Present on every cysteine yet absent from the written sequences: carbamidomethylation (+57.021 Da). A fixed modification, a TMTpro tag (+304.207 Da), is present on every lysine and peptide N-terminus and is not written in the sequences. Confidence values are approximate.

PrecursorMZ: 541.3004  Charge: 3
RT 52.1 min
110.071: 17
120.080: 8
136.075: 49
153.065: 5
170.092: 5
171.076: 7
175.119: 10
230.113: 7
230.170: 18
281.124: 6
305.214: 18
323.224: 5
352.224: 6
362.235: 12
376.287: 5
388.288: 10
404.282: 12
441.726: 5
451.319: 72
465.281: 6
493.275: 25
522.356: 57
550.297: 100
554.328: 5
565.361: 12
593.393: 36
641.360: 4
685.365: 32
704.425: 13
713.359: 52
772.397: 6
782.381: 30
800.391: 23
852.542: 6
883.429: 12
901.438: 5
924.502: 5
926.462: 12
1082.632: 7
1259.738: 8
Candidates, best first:
1) GMGYSTQAAK (very strong, 99%)
Modifications: only the fixed ones
Formula: C58[13C]14H118N14[15N]4O21S
Bond coverage: 9 of 9
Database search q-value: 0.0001
Source protein: NEDD8 ultimate buster 1 (Nub1, P54729)
Position in protein: 440-449
Residues the ladder does not order: none
Assignments: 451.32 [y1 +K] | 522.36 [y2 +A] | 593.39 [y3 +A] | 362.24 [b1 +G] | 493.28 [b2 +M] | 550.30 [b3 +G] | 713.36 [b4 +Y] | 800.39 [b5 +S] | 901.44 [b6 +T] | 704.43 [y4-NH3] | 782.38 [b5-H2O] | 883.43 [b6-H2O] | 465.28 [a2] | 685.37 [a4] | 772.40 [a5] | 230.11 [TQ internal] | 136.08 [immonium Y] | 305.21 [whole tag]

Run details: The sample was taken from Mus musculus. Recorded for this sample: material: chondrocytes; extract: total protein (unenriched); fraction: 10. Proteins were digested with trypsin. Acquired on Orbitrap Fusion Lumos.